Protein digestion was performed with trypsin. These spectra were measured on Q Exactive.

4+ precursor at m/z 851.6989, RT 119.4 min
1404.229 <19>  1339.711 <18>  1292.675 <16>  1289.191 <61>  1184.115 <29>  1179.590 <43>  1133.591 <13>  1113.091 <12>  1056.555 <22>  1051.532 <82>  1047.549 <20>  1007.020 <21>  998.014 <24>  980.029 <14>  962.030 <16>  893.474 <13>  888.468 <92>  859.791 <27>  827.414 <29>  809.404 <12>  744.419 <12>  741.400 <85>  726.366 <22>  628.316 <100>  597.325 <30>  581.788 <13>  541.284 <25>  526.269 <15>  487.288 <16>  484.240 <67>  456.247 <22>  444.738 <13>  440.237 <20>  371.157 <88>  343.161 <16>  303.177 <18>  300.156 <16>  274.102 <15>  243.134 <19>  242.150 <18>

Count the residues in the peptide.
Residue count: 31.

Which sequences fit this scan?
PSGEIIETPITANFREGLSVLQYFISTHGAR [firm, 99%]

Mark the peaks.
628.32: y6
888.47: y8
371.16: b4
741.40: y7
1051.53: y9
484.24: b5
1289.19: y23^2+
1179.59: y10
597.33: b6
1184.12: y21^2+
827.41: b8
859.79: y23^3+
541.28: y5
998.01: b19-H2O^2+
1056.56: b20^2+
456.25: a5
726.37: b7
1007.02: b19^2+
440.24: y4
1047.55: b20-H2O^2+
1404.23: y25^2+
243.13: EI internal
1339.71: y24^2+
303.18: y3
242.15: LQ internal
300.16: GEI internal
343.16: a4
1292.68: y11
274.10: SGE internal
526.27: y9^2+
1133.59: y20^2+
581.79: y10-NH3^2+
893.47: y24^3+
444.74: y8^2+
809.40: b8-H2O
1113.09: b21^2+

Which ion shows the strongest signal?
m/z 628.316 corresponds to y6, i.e. the last 6 residues (STHGAR), charge 1+.

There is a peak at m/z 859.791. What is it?
m/z 859.791 corresponds to y23^3+, i.e. the last 23 residues (PITANFREGLSVLQYFISTHGAR), charge 3+.

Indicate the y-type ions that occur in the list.
y3, y4, y5, y6, y7, y8, y9, y10, y11, y20, y21, y23, y24 and y25.

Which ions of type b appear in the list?
b4, b5, b6, b7, b8, b19, b20 and b21.